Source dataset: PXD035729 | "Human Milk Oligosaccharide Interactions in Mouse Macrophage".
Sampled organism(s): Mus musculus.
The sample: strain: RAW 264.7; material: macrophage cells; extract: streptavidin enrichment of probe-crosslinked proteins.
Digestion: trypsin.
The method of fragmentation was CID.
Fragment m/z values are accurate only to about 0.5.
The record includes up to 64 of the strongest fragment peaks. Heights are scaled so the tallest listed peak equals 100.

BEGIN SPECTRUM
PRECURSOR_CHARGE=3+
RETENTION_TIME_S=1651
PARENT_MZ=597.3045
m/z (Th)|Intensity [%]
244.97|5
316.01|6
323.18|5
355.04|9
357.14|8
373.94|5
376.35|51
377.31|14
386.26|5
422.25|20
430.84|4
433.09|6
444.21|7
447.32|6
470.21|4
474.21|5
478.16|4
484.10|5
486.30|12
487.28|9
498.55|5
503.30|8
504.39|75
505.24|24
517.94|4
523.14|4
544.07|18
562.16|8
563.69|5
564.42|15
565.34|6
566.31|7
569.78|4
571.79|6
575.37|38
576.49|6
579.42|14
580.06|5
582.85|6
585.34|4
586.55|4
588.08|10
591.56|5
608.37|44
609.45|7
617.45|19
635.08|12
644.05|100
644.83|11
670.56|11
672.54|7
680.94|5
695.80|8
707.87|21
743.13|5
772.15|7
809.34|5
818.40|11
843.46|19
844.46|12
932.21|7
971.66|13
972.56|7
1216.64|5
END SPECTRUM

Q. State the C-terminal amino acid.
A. Residue: lysine (K).

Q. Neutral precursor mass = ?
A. Evaluating 3 × (m/z − 1.00728) gives 1788.892 Da.

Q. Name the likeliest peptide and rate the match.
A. {"(tmt)-SGENPEQDEAQK(tmt)": "very strong"}

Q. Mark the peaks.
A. b10 2+ 644.05, y2 504.39, y1 376.35, b9 2+ 608.37, y3 575.37, y2 isotope 505.24, b11 2+ 707.87, b6 2+ 422.25, b6 843.46, b4 617.45, b8 2+ 544.07, y1 isotope 377.31, b7 971.66, b7 2+ or y2-H2O 486.30, b10-H2O 2+ 635.08, b6 isotope 844.46, b3 503.30, b7 isotope 972.56, y3 isotope 576.49, y6 2+ 474.21

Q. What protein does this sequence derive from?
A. Sterol O-acyltransferase 1 (Soat1, Q61263), residues 10 to 21.

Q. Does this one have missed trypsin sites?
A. No, none.

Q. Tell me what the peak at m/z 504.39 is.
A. For m/z 504.39, the assignment is y2: the last 2 residues (QK), charge 1+.

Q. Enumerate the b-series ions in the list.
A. b3, b4, b6, b7, b8, b9, b10 and b11.